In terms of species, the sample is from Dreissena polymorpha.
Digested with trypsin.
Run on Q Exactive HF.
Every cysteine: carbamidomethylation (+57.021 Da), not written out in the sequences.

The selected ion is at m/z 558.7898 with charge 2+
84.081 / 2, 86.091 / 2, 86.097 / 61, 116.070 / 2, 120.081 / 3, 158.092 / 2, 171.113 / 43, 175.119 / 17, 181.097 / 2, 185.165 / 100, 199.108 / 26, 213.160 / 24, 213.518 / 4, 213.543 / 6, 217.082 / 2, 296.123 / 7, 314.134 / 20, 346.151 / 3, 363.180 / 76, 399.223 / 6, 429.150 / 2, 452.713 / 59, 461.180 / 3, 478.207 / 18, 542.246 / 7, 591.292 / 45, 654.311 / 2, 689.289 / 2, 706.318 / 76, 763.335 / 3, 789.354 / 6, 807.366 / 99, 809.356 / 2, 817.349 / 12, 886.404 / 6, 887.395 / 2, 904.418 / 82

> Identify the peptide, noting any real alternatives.
LVPTDLDGMR
Probability: 99%
Alternative assignments: none found

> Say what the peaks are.
y1: 175.119
y3: 363.180
y4: 478.207
y5: 591.292
y6: 706.318
y7: 807.366
y8: 904.418
y8++: 452.713
b2: 213.160
y1-NH3: 158.092
y3-NH3: 346.151
y4-NH3: 461.180
y6-NH3: 689.289
y7-H2O: 789.354
y8-H2O: 886.404
y8-NH3: 887.395
a2: 185.165
PT-CO internal: 171.113
PT-H2O internal: 181.097
PT internal: 199.108
TD internal: 217.082
PTD-H2O internal: 296.123
PTD internal: 314.134
PTDLD internal: 542.246
imm. L/I: 86.097

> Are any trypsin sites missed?
Zero.

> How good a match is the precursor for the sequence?
The mass error is +0.5 ppm, as the calculated m/z is 558.7895.

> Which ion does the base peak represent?
The ion a2 accounts for m/z 185.165: the first 2 residues (LV), charge 1+, minus CO.

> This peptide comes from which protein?
Uncharacterized protein (DPMN_026950, A0A9D4RET4), residues 151 to 160.